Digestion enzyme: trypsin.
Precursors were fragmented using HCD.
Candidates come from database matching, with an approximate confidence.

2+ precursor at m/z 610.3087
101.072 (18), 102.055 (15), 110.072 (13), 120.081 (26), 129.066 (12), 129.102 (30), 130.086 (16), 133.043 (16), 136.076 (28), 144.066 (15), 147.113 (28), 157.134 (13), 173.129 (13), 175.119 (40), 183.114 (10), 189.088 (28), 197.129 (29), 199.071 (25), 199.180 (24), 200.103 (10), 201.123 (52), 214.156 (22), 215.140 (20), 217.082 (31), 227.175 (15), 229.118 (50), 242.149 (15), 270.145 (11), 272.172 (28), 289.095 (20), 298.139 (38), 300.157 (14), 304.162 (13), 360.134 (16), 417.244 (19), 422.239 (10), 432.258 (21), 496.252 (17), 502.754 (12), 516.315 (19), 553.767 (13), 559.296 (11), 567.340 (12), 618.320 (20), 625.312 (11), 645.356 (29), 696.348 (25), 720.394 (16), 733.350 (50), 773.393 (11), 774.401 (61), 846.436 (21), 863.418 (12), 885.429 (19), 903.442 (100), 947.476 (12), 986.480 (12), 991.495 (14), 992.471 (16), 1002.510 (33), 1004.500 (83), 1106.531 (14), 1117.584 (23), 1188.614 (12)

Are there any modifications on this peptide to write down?
The answer is no.

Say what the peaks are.
147.113,y1 +K
422.239,y3 +FQ
773.393,y6 +DHV
991.495,y8 +AF
496.252,y8^2+
1106.531,y9 +D
553.767,y9^2+
229.118,b2 +LD
300.157,b3 +A
129.102,y1-H2O
130.086,y1-NH3
903.442,y7-NH3
201.123,a2
101.072,imm(Q)
110.072,imm(H)
120.081,imm(F)

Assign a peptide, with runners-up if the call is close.
LDAFDHVFQK (fairly high, 95%)
Probable second peptide in the scan: DTVEEEVLER [z=2] - y1 175.119, b2 217.082, y2 304.162, y3 417.244, y4 516.315, y5 645.356, y6 774.401, y8 1002.510